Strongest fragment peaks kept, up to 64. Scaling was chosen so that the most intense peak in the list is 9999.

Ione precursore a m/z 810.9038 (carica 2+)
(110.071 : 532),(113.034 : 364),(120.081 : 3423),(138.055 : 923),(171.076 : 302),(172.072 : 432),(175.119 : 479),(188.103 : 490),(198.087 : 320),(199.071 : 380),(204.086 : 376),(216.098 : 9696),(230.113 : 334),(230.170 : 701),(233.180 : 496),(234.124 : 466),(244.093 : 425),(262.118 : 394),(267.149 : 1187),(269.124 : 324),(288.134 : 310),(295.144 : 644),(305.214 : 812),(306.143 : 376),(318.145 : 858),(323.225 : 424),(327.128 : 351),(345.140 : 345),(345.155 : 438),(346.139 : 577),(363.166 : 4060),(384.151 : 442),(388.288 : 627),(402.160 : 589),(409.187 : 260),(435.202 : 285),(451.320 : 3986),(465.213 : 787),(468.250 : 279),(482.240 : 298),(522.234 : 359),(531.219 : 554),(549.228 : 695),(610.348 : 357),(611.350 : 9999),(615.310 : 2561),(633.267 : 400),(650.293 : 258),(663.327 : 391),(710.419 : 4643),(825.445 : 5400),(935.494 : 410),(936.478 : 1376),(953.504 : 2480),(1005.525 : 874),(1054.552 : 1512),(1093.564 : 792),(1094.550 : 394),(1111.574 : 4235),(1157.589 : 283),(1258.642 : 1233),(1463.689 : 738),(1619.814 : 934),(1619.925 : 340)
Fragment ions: 611.35 = y2 | 216.10 = b2 | 825.45 = y4 | 710.42 = y3 | 1111.57 = y7 | 363.17 = b3 | 451.32 = y1 | 120.08 = F immonium | 953.50 = y5 | 1054.55 = y6 | 936.48 = y5-NH3 | 1258.64 = y8 | 267.15 = int(FF-CO) | 305.21 = intact tag | 1093.56 = y7-H2O | 295.14 = int(FF) | 402.16 = int(GTQD) | 346.14 = b3-NH3 | 188.10 = a2 | 234.12 = int(NF-CO) | 345.16 = b3-H2O | 244.09 = int(QD) | 935.49 = y5-H2O | 262.12 = int(NF) | 1094.55 = y7-NH3 | 199.07 = b2-NH3 | 306.14 = int(FGT) | 327.13 = int(TQD-H2O) | 345.14 = int(TQD) | 230.11 = int(TQ) | 198.09 = b2-H2O | 288.13 = int(FGT-H2O) | 468.25 = y5-H2O++ | 409.19 = int(NFF) | 650.29 = b6-H2O
Best hit: TNFFGTQDVC(cam)K(tmtpro) (99%)
Mods: carbamidomethylation on C10 and a TMTpro tag on K11
Precursor mass error: -0.5 ppm
Backbone bonds with an ion: 9 of 10
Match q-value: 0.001
Observed mass: 1619.793 Da
Residues the ladder does not order: T1-N2

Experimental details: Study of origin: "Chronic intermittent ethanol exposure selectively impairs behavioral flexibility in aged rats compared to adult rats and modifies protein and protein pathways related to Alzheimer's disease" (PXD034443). Sample source (organism): Rattus norvegicus. The sample: material: hippocampus; time: aged (70 weeks old at start); tmt mix: ethanol gavage and water gavage rats; fraction: 23. Protease for the digest: trypsin. Spectra were acquired on Q Exactive HF.